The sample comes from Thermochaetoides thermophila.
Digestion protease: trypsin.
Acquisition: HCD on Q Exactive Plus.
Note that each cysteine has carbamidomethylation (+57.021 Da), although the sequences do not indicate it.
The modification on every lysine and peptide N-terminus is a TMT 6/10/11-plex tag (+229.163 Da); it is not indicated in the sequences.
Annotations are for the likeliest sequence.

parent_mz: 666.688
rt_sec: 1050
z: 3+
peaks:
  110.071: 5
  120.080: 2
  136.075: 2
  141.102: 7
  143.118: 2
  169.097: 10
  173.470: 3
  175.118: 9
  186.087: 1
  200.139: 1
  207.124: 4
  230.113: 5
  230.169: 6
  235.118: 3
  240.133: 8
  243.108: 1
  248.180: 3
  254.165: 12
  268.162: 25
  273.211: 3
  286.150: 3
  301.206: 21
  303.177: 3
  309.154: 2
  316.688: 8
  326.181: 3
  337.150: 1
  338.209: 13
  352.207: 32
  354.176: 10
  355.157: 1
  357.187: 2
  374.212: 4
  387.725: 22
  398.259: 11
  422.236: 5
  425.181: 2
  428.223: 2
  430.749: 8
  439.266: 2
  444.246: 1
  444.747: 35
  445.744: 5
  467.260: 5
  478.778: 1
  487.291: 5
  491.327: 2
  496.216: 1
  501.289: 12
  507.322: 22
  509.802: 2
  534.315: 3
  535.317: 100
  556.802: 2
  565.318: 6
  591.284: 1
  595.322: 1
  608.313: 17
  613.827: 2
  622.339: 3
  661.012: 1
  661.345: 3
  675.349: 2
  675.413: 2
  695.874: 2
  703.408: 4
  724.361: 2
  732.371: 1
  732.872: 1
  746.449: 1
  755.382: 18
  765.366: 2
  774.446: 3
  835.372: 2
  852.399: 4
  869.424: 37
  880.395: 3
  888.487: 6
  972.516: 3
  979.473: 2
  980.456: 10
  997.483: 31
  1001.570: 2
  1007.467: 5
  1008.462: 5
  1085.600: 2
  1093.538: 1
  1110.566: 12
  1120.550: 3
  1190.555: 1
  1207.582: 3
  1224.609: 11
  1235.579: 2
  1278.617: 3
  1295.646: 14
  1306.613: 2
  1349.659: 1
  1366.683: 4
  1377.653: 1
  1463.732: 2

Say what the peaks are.
- 110.071: Imm-H
- 120.080: Imm-F
- 136.075: Imm-Y
- 141.102: int(PA-CO)
- 169.097: int(PA)
- 175.118: y1
- 186.087: int(AN)
- 207.124: int(PH-CO)
- 230.169: cleaved tag
- 235.118: int(PH)
- 240.133: int(PAA)
- 243.108: int(QN)
- 268.162: b3(2+)
- 273.211: a1
- 286.150: y2-NH3
- 301.206: b1
- 303.177: y2
- 316.688: b4(2+)
- 352.207: b5(2+)
- 354.176: int(PAAN)
- 357.187: y3-NH3
- 374.212: y3
- 387.725: b6(2+)
- 398.259: b2
- 425.181: int(NFY)
- 428.223: y4-NH3
- 444.747: b7(2+)
- 467.260: int(PAANL)
- 496.216: int(NFYA)
- 501.289: b8(2+)
- 507.322: a3
- 535.317: b3
- 556.802: b9-NH3(2+)
- 565.318: b9(2+)
- 591.284: y5-NH3
- 595.322: int(PAANLQ)
- 608.313: y5
- 613.827: b10-NH3(2+)
- 622.339: b10(2+)
- 661.012: prec-NH3(3+)
- 661.345: prec-NH3(3+) iso1
- 675.413: a5
- 695.874: b11(2+)
- 703.408: b5
- 732.371: y13(2+)
- 732.872: y13(2+) iso1
- 746.449: a6
- 755.382: y6
- 774.446: b6
- 852.399: y7-NH3
- 869.424: y7
- 888.487: b7
- 980.456: y8-NH3
- 997.483: y8
- 1001.570: b8
- 1093.538: y9-NH3
- 1110.566: y9
- 1207.582: y10-NH3
- 1224.609: y10
- 1278.617: y11-NH3
- 1295.646: y11
- 1349.659: y12-NH3
- 1366.683: y12
- 1463.732: y13

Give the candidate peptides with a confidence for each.
1. APHPAANLQNFYAAQR (prob. 99%)

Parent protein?
Uncharacterized protein (CTHT_0006400, G0RYE4, Chaetomium thermophilum), residues 108 to 123.

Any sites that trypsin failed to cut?
None present.

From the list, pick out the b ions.
b1, b2, b3, b4, b5, b6, b7, b8, b9, b10 and b11.

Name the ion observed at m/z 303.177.
The signal at m/z 303.177 is annotated y2: the last 2 residues (QR), charge 1+.